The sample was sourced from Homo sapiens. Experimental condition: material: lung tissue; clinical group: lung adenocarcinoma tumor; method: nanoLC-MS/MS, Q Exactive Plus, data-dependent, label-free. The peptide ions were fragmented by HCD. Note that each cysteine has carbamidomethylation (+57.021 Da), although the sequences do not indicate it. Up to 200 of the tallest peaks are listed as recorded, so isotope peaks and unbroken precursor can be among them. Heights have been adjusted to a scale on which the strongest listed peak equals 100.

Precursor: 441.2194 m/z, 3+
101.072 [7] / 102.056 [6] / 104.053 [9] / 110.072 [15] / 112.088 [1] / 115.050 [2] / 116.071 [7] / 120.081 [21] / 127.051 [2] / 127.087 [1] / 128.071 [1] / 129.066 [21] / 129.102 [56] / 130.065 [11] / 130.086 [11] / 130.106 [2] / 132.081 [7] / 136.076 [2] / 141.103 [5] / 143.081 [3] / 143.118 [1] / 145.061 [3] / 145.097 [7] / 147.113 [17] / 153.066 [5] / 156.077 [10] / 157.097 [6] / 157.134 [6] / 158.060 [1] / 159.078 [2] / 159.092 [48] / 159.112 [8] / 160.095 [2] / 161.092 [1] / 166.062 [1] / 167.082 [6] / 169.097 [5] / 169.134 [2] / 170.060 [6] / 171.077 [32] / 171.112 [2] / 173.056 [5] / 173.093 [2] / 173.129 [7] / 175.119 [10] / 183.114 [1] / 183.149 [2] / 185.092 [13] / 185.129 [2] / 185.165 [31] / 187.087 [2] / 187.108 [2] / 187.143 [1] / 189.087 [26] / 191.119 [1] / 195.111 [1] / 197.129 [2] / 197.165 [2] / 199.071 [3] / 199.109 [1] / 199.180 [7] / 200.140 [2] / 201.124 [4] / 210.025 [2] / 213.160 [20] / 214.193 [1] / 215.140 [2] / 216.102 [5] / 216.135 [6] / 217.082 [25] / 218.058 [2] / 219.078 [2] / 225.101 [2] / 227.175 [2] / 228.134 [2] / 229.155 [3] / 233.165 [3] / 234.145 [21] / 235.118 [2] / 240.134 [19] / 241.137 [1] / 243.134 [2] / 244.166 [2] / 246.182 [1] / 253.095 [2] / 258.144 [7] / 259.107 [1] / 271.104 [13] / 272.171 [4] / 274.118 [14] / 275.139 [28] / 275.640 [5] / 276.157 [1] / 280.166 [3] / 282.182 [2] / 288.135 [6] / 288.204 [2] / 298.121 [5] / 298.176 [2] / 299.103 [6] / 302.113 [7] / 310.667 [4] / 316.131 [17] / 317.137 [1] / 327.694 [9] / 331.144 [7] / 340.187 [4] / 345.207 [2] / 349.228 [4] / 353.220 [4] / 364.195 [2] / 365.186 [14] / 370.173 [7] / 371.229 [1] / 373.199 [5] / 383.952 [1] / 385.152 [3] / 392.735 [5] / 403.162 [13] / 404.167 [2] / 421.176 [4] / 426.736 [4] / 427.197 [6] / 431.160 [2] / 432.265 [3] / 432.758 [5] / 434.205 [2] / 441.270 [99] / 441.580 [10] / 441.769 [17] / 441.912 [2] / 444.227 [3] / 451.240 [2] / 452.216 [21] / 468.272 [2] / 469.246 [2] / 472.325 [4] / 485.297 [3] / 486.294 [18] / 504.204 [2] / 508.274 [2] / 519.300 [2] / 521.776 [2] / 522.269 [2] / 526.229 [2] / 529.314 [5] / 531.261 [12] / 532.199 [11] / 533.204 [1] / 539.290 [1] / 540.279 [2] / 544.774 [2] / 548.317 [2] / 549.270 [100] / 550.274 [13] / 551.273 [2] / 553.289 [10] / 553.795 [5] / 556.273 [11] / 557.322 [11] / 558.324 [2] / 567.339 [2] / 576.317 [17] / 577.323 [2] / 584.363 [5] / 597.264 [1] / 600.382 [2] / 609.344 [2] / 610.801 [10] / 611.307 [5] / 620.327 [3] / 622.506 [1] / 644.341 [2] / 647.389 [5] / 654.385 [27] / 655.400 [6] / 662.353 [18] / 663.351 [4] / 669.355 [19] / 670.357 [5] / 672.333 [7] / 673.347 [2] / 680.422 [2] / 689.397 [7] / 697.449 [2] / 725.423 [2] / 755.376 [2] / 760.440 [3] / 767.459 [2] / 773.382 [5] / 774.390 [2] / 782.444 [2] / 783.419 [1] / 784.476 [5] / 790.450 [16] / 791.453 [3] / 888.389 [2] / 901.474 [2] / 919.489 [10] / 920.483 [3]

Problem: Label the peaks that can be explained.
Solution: y1 +K at 147.11; y2 +S at 234.15; y3 +M at 365.19; y4 +S at 452.22; y5 +P at 549.27; y5 2+ at 275.14; y6 +I at 662.35; y7 +K at 790.45; y8 +E at 919.49; y9 2+ +W at 553.29; y10 2+ +D at 610.80; b2 +TD at 217.08; b3 +W at 403.16; b4 +E at 532.20; b6 +KI at 773.38; y1-H2O at 129.10; y1-NH3 at 130.09; y2-H2O at 216.14; y4-H2O at 434.21; y5-H2O at 531.26; y6-H2O at 644.34; y8-H2O at 901.47; y8-H2O 2+ at 451.24; y9-NH3 2+ at 544.77; b2-H2O at 199.07; b3-H2O at 385.15; b6-H2O at 755.38; a2 at 189.09; int IPS-H2O at 280.17; int PSM-H2O at 298.12; int IPS at 298.18; int PSM at 316.13; int EKI-H2O at 353.22; int EKI at 371.23; int WEK at 444.23; E immonium at 102.06; M immonium at 104.05; W immonium at 159.09; y1-H2O iso1 at 130.11; W immonium iso1 at 160.10; y5 2+ iso1 at 275.64; int PSM iso1 at 317.14; b3 iso1 at 404.17; b4 iso1 at 533.20; y5 iso1 at 550.27; y5 iso2 at 551.27; y9 2+ iso1 at 553.80; y10 2+ iso1 at 611.31; y6 iso1 at 663.35; b6 iso1 at 774.39; y7 iso1 at 791.45

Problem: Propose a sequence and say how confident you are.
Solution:
- TDWEKIPSMSK	0.99

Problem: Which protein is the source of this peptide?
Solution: CD63 antigen (CD63, P08962), residues 152 to 162.

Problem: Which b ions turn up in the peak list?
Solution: b2, b3, b4 and b6.